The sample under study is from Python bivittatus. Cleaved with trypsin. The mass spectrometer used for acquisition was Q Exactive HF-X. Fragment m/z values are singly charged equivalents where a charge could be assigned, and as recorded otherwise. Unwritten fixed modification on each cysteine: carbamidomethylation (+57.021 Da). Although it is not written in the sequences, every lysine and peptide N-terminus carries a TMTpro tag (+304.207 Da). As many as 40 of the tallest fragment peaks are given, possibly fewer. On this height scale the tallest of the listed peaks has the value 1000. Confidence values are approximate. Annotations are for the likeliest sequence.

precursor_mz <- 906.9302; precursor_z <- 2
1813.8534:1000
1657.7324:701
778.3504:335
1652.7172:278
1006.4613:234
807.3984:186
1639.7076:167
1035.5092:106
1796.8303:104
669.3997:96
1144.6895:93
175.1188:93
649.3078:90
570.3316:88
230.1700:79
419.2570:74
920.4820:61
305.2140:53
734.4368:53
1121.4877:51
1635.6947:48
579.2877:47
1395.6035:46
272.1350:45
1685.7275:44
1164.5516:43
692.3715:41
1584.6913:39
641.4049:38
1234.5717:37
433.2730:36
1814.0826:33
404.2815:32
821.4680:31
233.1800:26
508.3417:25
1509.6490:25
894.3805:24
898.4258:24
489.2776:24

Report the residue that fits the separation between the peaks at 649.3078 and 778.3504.
A difference of 129.0426 is observed; it matches glutamate (E), residue mass 129.0426.

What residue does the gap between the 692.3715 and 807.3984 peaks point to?
Here the gap is 115.0269, a match for aspartate (D) with its residue mass of 115.0269.

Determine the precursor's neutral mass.
It is 1811.846 Da, since (m/z − 1.00728) × 2 gives that value.

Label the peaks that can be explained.
175.1188 (y1), 272.1350 (y2-NH3), 305.2140 (cleaved tag), 419.2570 (b1), 489.2776 (y4), 579.2877 (b2), 649.3078 (y5), 692.3715 (b3), 778.3504 (y6), 807.3984 (b4), 920.4820 (b5), 1006.4613 (y8), 1035.5092 (b6), 1121.4877 (y9), 1164.5516 (b7), 1234.5717 (y10)

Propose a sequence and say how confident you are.
NCLDIDECTVNR, 0.99

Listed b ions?
b1, b2, b3, b4, b5, b6 and b7.